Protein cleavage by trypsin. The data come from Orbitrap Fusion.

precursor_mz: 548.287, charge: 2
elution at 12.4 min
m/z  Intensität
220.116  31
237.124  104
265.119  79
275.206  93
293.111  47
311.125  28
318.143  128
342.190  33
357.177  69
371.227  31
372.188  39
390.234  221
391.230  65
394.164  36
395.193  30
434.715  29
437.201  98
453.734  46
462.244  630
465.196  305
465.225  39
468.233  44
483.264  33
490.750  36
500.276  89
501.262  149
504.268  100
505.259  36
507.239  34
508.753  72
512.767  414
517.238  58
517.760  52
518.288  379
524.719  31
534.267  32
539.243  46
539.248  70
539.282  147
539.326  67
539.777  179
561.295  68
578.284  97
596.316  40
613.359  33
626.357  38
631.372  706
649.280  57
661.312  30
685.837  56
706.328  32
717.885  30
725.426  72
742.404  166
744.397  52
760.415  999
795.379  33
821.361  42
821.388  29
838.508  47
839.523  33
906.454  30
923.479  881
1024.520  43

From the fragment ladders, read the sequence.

The precursor appears at m/z 548.287 with charge 2+; its neutral mass is 1094.559 Da.

y series read C-terminus first; origin at water plus a proton (19.018):
y2 275.206: +256.188 = tentatively K + K
y3 390.234: +115.028 = D
y4 518.288: +128.054 = Q
y5 631.372: +113.084 = L/I
y6 760.415: +129.043 = E
y7 923.479: +163.064 = Y
y8 1024.520: +101.041 = T
MH+ exceeds the last y ion by 71.05, corresponding to A

Here is the b series, read from the N-terminus and starting from a proton (1.007):
b(n) 465.196: +464.189 = residues left unassigned
b(n) 578.284: +113.088 = L/I
b(n) 706.328: +128.044 = Q
b(n) 821.361: +115.033 = D
Gap from the last b ion to MH+ - H2O: 256.20 = tentatively K + K

So far the sequence reads ATYELQD[256.188], with masses in place of the unread parts. Mass does not tell L from I, so L stands for either.

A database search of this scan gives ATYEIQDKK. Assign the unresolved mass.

256.188 = KK (calculated 256.190)
The peptide's calculated mass is 1094.561 Da.

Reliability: near certain, 99%
Ion assignments: {"y2": 275.206, "int(YE)": 293.111, "b3-18": 318.143, "int(IQD)": 357.177, "int(QDK)": 372.188, "y3": 390.234, "a4": 437.201, "y7-17(2+)": 453.734, "y7(2+)": 462.244, "b4": 465.196, "y4-18": 500.276, "y4-17": 501.262, "int(TYEI)": 507.239, "y8(2+)": 512.767, "y4": 518.288, "precursor-18(2+)": 539.282, "precursor-17(2+)": 539.777, "b5": 578.284, "y5-18": 613.359, "y5": 631.372, "b6": 706.328, "y6-18": 742.404, "y6": 760.415, "b7": 821.361, "y7-17": 906.454, "y7": 923.479, "y8": 1024.520}